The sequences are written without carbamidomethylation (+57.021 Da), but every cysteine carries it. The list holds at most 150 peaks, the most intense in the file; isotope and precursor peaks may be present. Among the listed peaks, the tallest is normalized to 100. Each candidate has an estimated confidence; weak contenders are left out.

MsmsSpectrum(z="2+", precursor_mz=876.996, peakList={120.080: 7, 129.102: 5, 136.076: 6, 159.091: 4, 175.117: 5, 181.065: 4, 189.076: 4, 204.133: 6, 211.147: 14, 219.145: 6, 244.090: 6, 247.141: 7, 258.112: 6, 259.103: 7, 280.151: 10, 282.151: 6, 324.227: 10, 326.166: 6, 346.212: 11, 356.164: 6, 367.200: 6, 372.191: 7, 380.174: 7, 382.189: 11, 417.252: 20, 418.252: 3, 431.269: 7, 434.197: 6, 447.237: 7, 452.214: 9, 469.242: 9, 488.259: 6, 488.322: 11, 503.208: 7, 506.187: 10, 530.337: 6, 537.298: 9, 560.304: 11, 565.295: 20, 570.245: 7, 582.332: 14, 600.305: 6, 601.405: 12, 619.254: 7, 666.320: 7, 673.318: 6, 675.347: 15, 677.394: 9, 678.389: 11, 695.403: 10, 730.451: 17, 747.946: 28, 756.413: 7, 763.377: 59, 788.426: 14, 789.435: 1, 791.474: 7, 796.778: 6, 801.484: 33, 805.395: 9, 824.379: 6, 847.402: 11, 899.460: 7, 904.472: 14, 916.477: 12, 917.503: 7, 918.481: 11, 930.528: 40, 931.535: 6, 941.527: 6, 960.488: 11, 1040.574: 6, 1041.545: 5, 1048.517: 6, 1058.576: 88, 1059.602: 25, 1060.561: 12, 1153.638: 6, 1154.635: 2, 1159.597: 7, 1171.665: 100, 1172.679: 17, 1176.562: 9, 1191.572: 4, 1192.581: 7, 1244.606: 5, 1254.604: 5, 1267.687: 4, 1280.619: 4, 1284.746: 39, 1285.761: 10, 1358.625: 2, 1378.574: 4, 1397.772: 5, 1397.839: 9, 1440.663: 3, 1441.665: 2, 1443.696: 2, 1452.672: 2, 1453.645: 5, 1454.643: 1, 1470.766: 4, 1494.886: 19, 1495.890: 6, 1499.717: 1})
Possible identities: {"GNSPLLLQEAELSILR": "99%"}
Calculated mass: 1751.9781 Da
Share of listed intensity explained: 47%
Bonds covered: 12 of 15
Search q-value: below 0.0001
Peak assignments:
175.117 y1 +R
488.322 y4 +SIL
601.405 y5 +L
730.451 y6 +E
801.484 y7 +A
930.528 y8 +E
1058.576 y9 +Q
1171.665 y10 +L
1284.746 y11 +L
1397.839 y12 +L
1494.886 y13 +P
747.946 y13++
791.474 y14++ +S
259.103 b3 +GNS
356.164 b4 +P
469.242 b5 +L
582.332 b6 +L
695.403 b7 +L
1040.574 y9-H2O
1041.545 y9-NH3
1153.638 y10-H2O
452.214 b5-NH3
565.295 b6-NH3
677.394 b7-H2O
678.389 b7-NH3
324.227 PLL internal
931.535 y8 13C
1154.635 y10-H2O 13C
1495.890 y13 13C

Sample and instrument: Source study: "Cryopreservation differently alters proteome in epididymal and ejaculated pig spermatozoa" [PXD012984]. Derived from Sus scrofa domesticus. Recorded for this sample: material: spermatozoa. enzyme=trypsin. Instrument of acquisition: TripleTOF 5600.